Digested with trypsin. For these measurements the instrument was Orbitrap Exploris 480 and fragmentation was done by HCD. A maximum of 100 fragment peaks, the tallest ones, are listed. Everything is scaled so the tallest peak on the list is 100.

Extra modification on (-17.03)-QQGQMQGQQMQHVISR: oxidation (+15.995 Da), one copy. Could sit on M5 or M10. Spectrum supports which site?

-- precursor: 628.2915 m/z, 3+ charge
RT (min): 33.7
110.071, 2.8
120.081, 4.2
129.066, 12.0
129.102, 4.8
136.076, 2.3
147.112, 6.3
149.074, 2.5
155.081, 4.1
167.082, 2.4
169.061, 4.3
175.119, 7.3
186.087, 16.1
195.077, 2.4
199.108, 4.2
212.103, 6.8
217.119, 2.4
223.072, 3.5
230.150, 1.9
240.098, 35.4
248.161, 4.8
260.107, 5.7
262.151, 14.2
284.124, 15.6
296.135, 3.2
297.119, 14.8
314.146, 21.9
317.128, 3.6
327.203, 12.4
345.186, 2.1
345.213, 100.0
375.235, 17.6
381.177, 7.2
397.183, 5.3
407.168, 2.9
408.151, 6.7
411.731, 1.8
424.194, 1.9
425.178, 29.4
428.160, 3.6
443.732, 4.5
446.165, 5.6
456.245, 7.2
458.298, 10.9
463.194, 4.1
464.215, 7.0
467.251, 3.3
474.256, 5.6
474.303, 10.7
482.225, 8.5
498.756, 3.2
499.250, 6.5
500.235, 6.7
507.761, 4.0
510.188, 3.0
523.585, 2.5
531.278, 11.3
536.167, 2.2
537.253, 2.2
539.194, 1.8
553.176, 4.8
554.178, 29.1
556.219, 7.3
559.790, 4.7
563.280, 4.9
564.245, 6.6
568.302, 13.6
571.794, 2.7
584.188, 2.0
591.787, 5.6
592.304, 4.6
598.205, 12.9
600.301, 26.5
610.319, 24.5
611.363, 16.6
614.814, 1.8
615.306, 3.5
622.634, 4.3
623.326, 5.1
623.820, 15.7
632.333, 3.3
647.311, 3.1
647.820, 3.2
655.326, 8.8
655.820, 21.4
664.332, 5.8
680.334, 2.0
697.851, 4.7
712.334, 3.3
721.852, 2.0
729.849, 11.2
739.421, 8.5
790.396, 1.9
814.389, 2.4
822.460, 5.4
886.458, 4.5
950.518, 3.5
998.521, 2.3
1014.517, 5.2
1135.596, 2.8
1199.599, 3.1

Localization to M10 is in line with b5 at 556.219, y10++ at 600.301 and y11++ at 664.332; localization to M5 is not. The site of modification is M10; the peptide is (-17.03)-QQGQMQGQQM(+15.99)QHVISR.

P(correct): 0.99
Identified fragments: 240.098 [b2]; 425.178 [b4]; 600.301 [y10++]; 314.146 [internal QGQ]; 655.820 [y11-NH3++]; 375.235 [y3]; 611.363 [y5]; 297.119 [b3]; 262.151 [y2]; 568.302 [y10-CH4SO++]; 729.849 [y12++]; 474.303 [y4]; 655.326 [y11-H2O++]; 739.421 [y6]; 175.119 [y1]; 556.219 [b5]; 212.103 [a2]; 408.151 [b4-NH3]; 499.250 [y8-NH3++]; 664.332 [y11++]; 591.787 [y10-NH3++]; 822.460 [y7-CH4SO]; 397.183 [a4]; 1014.517 [y8]; 563.280 [y9-NH3++]; 697.851 [y12-CH4SO++]; 886.458 [y7]; 443.732 [y7++]; 507.761 [y8++]; 317.128 [internal GQM]; 950.518 [y8-CH4SO]; 223.072 [b2-NH3]; 632.333 [y11-CH4SO++]; 498.756 [y8-H2O++]; 1199.599 [y10]; 407.168 [b4-H2O]; 110.071 [H immonium]; 1135.596 [y10-CH4SO]; 571.794 [y9++]; 411.731 [y7-CH4SO++]; 539.194 [b5-NH3]